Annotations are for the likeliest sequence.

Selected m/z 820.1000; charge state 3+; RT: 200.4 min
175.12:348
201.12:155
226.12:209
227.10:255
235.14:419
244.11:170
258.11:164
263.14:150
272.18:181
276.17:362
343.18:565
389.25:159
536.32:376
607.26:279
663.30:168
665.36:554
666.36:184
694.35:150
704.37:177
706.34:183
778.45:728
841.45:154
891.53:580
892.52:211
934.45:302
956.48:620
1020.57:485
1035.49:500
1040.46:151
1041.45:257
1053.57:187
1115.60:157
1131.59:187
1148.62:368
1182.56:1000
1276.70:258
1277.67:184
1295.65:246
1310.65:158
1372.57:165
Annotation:
175.12  y1
389.25  y3
536.32  y4
665.36  y5
778.45  y6
891.53  y7
1020.57  y8
1148.62  y9
1276.70  y11
263.14  b2
841.45  b7
956.48  b8
1131.59  y9-17
235.14  a2
201.12  int. SL
226.12  int. PQ
258.11  int. QE
Leading candidate: VYSLQHLDPQGAQELLEFTIR selected as M+1, probability 85% or another sequence or form, probability 15%
Mods: none
Molecular formula: C111H173N29O34
Calculated mass: 2456.2700 Da
Backbone bonds with an ion: 12 of 20
Protein match: Integrator complex subunit 4 (INTS4, Q96HW7)
Residues: 621-641
Species: Homo sapiens
Observed mass: 2457.278 Da (M+1 peak)

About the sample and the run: The sample originates from Homo sapiens. The sample: strain: OVISE; material: cultured cells; genotype: ARID1A mutant with tet-inducible wild-type ARID1A; treatment: vehicle (DMSO); time: 96 h; medium: RPMI 1640 with 10% fetal calf serum. The peptides result from digestion with trypsin. Dissociation method: HCD.